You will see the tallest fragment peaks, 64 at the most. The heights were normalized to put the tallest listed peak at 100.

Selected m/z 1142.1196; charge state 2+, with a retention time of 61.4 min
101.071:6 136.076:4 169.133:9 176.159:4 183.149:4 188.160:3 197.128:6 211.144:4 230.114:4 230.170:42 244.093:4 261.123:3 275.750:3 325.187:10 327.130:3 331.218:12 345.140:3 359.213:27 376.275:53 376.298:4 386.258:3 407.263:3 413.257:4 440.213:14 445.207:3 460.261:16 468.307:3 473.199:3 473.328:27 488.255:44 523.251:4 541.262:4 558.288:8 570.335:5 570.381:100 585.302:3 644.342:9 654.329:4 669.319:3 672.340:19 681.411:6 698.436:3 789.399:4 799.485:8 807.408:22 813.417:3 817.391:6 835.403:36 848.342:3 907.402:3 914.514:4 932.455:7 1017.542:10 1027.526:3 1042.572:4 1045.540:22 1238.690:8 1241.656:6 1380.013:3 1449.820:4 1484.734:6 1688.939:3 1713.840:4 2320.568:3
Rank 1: (+229.16)-EEPSYPLPVQDTQPPK(+229.16)
Confidence: 99%
Chemical formula: C98[13C]8H165N21[15N]2O32
Monoisotopic mass: 2282.2200 Da
Precursor error: +2.0 ppm
Matched intensity: 91%
Protein match: Mitochondrial antiviral-signaling protein (MAVS, U3KPC4)
Position in protein: 139-154
Taxon: Oryctolagus cuniculus
Precursor neutral mass: 2282.225 Da
Residues whose order the peaks leave open: P8-V9
Annotation: immonium Q at 101.071 | immonium Y at 136.076 | int. PV-CO at 169.133 | int. PL-CO at 183.149 | int. PV at 197.128 | int. PL at 211.144 | int. TQ at 230.114 | tag ion at 230.170 | int. QD at 244.093 | int. YP at 261.123 | int. PVQ at 325.187 | int. QDT-H2O at 327.130 | a1 at 331.218 | int. QDT at 345.140 | b1 at 359.213 | y1 at 376.275 | int. PLPV at 407.263 | int. PVQD at 440.213 | int. PSYP at 445.207 | a2 at 460.261 | int. QDTQ at 473.199 | y2 at 473.328 | b2 at 488.255 | int. PVQDT at 541.262 | int. PSYPL at 558.288 | y3 at 570.381 | b3 at 585.302 | a4 at 644.342 | b4-H2O at 654.329 | int. PVQDTQ at 669.319 | b4 at 672.340 | y4-NH3 at 681.411 | y4 at 698.436 | y5 at 799.485 | a5 at 807.408 | b5-H2O at 817.391 | b5 at 835.403 | y6 at 914.514 | b6 at 932.455 | a7 at 1017.542 | b7-H2O at 1027.526 | y7 at 1042.572 | b7 at 1045.540 | y9 at 1238.690 | b9 at 1241.656 | b11 at 1484.734 | b13 at 1713.840

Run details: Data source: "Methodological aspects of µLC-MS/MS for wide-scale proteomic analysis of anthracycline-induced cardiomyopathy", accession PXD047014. organism=Oryctolagus cuniculus. Proteins were proteolysed with trypsin. How were the spectra acquired? On Q Exactive, using HCD.